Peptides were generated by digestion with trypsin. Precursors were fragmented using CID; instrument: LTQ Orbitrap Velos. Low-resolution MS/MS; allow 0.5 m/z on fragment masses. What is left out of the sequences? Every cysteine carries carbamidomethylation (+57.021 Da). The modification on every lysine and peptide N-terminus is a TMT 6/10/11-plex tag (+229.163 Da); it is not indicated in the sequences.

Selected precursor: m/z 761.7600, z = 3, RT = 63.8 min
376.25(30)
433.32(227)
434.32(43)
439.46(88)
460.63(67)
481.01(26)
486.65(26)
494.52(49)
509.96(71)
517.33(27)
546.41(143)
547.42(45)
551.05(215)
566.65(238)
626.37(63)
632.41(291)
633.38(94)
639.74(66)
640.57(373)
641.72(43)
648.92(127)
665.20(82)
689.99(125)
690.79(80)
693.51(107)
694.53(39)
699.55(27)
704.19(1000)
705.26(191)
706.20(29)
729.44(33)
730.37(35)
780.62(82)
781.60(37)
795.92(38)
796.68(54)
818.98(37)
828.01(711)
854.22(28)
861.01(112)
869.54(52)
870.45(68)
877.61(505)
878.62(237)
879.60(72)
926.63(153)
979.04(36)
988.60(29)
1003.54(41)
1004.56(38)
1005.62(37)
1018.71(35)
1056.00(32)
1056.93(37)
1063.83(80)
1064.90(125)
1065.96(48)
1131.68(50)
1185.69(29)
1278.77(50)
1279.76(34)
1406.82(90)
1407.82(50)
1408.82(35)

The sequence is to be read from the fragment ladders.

The precursor is at m/z 761.7600, its charge is 3+, and its neutral mass is 2282.258 Da.

y ions in order from the C-terminus, measured from water plus a proton (19.018):
y1 376.25: +357.23 = K(+229.16)
y2 433.32: +57.07 = G
y3 546.41: +113.09 = L/I
y4 693.51: +147.10 = F
y5 780.62: +87.11 = S
y6 877.61: +96.99 = P
From the end of the y ladder to the whole peptide (MH+): 1405.66 = an unassigned stretch

b series from the N-terminal end, starting value H+ (1.007):
b(n) 1018.71: +1017.70 = an unassigned stretch
b(n) 1131.68: +112.97 = L/I
b(n) 1278.77: +147.09 = F
b(n) 1406.82: +128.05 = Q

Partial sequence: <gap 1017.70>LFQPSFLGK. Each L may be isoleucine.

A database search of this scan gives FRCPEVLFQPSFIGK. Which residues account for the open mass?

(tmt)-FRC(cam)PEV weighs 1017.527, for the gap of 1017.70.
Calculated mass 2282.265 Da; observed 2282.258 Da.

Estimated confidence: secure, 99%
Peak identities:
376.25	y1+
433.32	y2+
434.32	y2+ isotope
439.46	y6++
509.96	b6++
546.41	y3+
547.42	y3+ isotope
566.65	b7++
693.51	y4+
694.53	y4+ isotope
704.19	b9++
780.62	y5+
781.60	y5+ isotope
869.54	b12++
877.61	y6+
878.62	y6+ isotope
988.60	y7-NH3+
1018.71	b6+
1131.68	b7+
1278.77	b8+
1279.76	b8+ isotope
1406.82	b9+
1407.82	b9+ isotope